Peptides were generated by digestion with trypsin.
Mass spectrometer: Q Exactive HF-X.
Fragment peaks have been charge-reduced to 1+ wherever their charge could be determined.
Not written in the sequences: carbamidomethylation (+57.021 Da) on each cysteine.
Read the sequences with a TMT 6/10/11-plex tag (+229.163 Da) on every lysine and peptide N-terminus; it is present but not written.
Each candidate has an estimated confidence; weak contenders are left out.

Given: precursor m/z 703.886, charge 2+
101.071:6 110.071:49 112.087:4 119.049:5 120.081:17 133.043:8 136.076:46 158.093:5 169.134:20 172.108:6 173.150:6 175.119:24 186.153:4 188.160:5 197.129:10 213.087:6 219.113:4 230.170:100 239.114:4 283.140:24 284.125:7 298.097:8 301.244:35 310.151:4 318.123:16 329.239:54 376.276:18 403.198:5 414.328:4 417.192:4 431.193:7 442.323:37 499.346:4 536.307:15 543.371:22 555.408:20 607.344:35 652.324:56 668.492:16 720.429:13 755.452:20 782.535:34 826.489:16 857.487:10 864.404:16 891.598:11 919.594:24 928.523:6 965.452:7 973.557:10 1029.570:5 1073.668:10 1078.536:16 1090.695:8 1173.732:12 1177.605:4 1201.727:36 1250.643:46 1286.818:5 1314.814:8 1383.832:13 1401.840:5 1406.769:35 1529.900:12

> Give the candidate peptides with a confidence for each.
VLTPDAFVCR - almost certain, 99%

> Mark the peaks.
| m/z | ion |
|---|---|
| 175.119 | y1 +R |
| 652.324 | y5 |
| 864.404 | y7 +PD |
| 965.452 | y8 +T |
| 1078.536 | y9 +L |
| 329.239 | b1 +V |
| 442.323 | b2 +L |
| 543.371 | b3 +T |
| 755.452 | b5 +PD |
| 826.489 | b6 +A |
| 973.557 | b7 +F |
| 158.093 | y1-NH3 |
| 318.123 | y2-NH3 |
| 417.192 | y3-NH3 |
| 301.244 | a1 |
| 414.328 | a2 |
| 1406.769 | prec |
| 284.125 | int(PDA) |
| 431.193 | int(PDAF) |
| 112.087 | immonium R-NH3 |
| 120.081 | immonium F |
| 133.043 | immonium C(cam) |
| 230.170 | whole tag |

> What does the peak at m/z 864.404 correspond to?
At m/z 864.404 the ion is y7, which denotes the last 7 residues (PDAFVCR), charge 1+.

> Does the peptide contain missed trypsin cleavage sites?
Missed sites: 0.

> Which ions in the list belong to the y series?
y1, y5, y7, y8 and y9.

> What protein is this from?
Plasma kallikrein (KLKB1, P03952), residues 219 to 228.